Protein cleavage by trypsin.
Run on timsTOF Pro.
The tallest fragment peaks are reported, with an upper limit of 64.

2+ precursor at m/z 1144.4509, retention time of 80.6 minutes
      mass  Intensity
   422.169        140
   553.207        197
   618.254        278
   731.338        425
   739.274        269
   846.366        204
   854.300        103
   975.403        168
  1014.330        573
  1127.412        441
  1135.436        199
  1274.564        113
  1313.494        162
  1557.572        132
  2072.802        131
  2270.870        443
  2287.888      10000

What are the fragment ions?
422.169 is y3 +DC(+57.02)K | 553.207 is y4 +M | 739.274 is y6 +GE | 854.300 is y7 +D | 1014.330 is y8 +C(+57.02) | 1127.412 is y9 +I | 1313.494 is y10 +W | 1557.572 is y12 +DE | 2072.802 is y16 | 618.254 is b5 | 731.338 is b6 +L | 846.366 is b7 +D | 975.403 is b8 +E | 1274.564 is b10 +WI | 1135.436 is prec-18(2+) | 2287.888 is prec

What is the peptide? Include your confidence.
SQEC(+57.02)LLDEWIC(+57.02)DGEMDC(+57.02)K
Reliability: high

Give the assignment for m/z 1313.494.
The annotation at m/z 1313.494 is y10, which stands for the last 10 residues (WICDGEMDCK), charge 1+.

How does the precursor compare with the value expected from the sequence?
Referenced to the computed m/z of 1144.4523, the error is -1.3 ppm.

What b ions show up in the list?
b5, b6, b7, b8 and b10.

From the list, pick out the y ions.
y3, y4, y6, y7, y8, y9, y10, y12 and y16.